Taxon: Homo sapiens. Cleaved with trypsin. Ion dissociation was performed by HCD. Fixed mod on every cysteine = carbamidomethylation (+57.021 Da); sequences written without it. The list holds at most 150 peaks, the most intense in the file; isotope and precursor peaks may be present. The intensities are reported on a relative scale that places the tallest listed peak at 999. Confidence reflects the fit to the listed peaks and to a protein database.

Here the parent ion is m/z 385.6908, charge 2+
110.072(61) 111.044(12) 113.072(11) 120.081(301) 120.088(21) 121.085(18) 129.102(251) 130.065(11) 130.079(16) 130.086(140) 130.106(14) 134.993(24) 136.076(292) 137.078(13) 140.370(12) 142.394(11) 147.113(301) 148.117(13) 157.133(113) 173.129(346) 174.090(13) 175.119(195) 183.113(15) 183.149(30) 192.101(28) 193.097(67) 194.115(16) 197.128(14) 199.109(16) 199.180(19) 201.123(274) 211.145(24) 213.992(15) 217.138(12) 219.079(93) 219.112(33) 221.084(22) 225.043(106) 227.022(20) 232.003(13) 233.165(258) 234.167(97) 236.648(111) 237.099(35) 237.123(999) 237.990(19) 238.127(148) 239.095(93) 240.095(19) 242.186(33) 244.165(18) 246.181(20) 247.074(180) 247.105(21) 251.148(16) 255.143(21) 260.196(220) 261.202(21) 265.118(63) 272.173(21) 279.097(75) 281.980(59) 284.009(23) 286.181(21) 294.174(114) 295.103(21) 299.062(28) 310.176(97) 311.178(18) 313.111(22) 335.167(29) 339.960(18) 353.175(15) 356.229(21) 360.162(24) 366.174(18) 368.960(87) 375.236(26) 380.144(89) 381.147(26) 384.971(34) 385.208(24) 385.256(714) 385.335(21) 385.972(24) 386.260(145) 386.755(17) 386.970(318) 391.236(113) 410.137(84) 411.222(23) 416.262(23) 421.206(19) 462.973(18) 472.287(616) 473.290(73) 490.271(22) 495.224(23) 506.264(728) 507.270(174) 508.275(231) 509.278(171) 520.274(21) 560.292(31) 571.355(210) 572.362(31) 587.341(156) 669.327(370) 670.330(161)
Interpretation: TYDMLK (95%)
Mods: none | Chemical formula: C34H55N7O11S | Calculated monoisotopic mass: 769.3680 Da | Precursor error: -1.3 ppm | Bonds covered: 5 of 5 | Protein match: Plakophilin-2 (PKP2, Q99959) | Observed mass: 769.367 Da | Order not shown by the fragments: none
Ion assignments: [(237.123, "a2"), (506.264, "y4"), (669.327, "y5"), (147.113, "y1"), (136.076, "Imm-Y"), (129.102, "y1-H2O"), (260.196, "y2"), (507.270, "y4 M+1"), (670.330, "y5 M+1"), (238.127, "a2 M+1"), (130.086, "y1-NH3"), (391.236, "y3"), (380.144, "b3"), (410.137, "int YDM"), (265.118, "b2"), (242.186, "y2-H2O"), (335.167, "y5++"), (381.147, "b3 M+1"), (247.105, "b2-H2O"), (261.202, "y2 M+1"), (137.078, "Imm-Y M+1"), (148.117, "y1 M+1")]